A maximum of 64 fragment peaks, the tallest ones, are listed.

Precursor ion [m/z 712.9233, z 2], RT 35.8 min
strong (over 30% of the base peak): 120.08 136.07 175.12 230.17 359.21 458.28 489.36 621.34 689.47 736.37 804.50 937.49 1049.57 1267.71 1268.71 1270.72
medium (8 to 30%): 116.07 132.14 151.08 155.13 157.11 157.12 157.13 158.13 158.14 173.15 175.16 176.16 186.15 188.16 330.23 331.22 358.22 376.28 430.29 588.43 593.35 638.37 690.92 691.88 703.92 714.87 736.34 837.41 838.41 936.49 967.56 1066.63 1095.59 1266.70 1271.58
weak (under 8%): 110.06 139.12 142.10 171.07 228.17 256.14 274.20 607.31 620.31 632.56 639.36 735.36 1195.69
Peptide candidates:
#1 (tmt)-EVYDTVIK(tmt) | near certain
Molecular formula: C60[13C]8H111N11[15N]2O19
Precursor mass error: -0.5 ppm
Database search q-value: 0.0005
Protein match: Putative NADH:ubiquinone oxidoreductase 39 kDa subunit (HaLaN_01869, A0A699YAN0)
Residues: 283-290
Precursor neutral mass: 1423.832 Da
Order not shown by the fragments: none
Matched peaks: [(136.07, "imm Y"), (230.17, "tag ion"), (359.21, "b1"), (376.28, "y1"), (430.29, "a2"), (458.28, "b2"), (489.36, "y2"), (588.43, "y3"), (593.35, "a3"), (621.34, "b3"), (689.47, "y4"), (703.92, "precursor-H2O^2"), (736.37, "b4"), (804.50, "y5"), (837.41, "b5"), (936.49, "b6"), (937.49, "b6+i"), (967.56, "y6"), (1049.57, "b7"), (1066.63, "y7")]

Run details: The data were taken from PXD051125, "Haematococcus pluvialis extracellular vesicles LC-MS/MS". Recorded for this sample: organism: Haematococcus pluvialis; material: extracellular vesicles from culture medium; treatment: high light (350 µmol/m2/s) and sodium acetate (45 mM) stress; extract: exosome protein extraction kit, tryptic peptides; method: TMT labelling, HPLC fractionation, LC-MS/MS. Cleaved with trypsin.